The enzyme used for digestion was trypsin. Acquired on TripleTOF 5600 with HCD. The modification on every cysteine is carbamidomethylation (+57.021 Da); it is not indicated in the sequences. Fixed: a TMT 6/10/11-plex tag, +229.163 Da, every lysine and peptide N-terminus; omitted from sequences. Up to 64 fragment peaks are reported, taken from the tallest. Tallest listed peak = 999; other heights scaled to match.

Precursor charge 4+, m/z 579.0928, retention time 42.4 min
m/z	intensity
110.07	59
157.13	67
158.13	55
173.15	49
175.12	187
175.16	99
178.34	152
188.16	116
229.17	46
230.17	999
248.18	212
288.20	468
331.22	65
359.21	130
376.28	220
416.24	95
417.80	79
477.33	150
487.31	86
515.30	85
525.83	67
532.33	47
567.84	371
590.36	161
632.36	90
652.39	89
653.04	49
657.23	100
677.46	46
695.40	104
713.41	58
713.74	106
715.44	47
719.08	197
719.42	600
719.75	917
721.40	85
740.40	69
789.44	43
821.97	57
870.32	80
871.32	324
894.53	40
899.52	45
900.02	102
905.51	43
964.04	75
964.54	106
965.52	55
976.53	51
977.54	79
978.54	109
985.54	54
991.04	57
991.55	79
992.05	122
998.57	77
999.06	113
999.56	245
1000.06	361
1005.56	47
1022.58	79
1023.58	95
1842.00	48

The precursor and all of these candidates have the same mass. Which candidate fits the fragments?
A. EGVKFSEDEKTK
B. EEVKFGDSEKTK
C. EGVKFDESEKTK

The answer is C. Ion matches (b and y): 10 for A, 8 for B and 13 for C.

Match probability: 0.99
Ion assignments: {"230.17": "intact tag", "331.22": "a1", "359.21": "b1", "376.28": "y1", "416.24": "b2", "417.80": "y3++", "477.33": "y2", "487.31": "a3", "515.30": "b3", "525.83": "y5++", "567.84": "b6++", "590.36": "y6++", "632.36": "b7++", "652.39": "y11+++", "721.40": "y8++", "740.40": "b9++"}